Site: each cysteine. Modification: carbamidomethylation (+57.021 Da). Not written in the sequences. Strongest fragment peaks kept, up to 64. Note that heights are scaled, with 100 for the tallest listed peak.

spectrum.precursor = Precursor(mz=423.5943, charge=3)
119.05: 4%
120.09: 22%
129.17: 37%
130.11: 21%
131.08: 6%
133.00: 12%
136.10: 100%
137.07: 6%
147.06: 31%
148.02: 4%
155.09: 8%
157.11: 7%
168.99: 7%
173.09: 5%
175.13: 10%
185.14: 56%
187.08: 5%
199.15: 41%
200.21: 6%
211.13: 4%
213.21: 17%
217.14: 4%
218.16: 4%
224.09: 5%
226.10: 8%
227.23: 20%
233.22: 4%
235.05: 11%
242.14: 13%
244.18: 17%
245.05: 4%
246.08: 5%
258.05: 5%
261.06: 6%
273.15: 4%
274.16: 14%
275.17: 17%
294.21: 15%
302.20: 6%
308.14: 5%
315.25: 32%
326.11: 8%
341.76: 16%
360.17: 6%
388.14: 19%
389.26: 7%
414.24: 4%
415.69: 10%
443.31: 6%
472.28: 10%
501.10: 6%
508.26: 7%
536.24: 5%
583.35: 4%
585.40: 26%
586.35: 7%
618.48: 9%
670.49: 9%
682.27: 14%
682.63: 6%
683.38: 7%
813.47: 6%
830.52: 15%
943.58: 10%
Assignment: VLLLCNLKPAK
Confidence: secure, 99%
Modifications: only the fixed ones
Theoretical neutral mass: 1267.7686 Da
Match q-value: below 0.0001
Species: Prymnesium parvum
Measured neutral mass: 1267.761 Da
Residues the ladder does not order: N6-L7, P9-A10
Peak identities: 129.17 = y(1)-H2O+; 147.06 = y(1)+; 185.14 = a(2)+; 213.21 = b(2)+; 315.25 = y(3)+; 326.11 = b(3)+; 415.69 = y(7)++; 443.31 = y(4)+; 472.28 = y(8)++; 585.40 = y(10)++; 670.49 = y(6)+; 830.52 = y(7)+; 943.58 = y(8)+

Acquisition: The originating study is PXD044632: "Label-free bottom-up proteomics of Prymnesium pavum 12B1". Organism(s): Prymnesium parvum. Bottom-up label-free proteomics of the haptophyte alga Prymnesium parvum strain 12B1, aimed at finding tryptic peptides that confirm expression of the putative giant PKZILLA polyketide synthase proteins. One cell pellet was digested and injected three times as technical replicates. The protease used was trypsin. Fragmentation: HCD; instrument: Orbitrap Fusion. Fragment masses are of low resolution, good to about 0.5 m/z.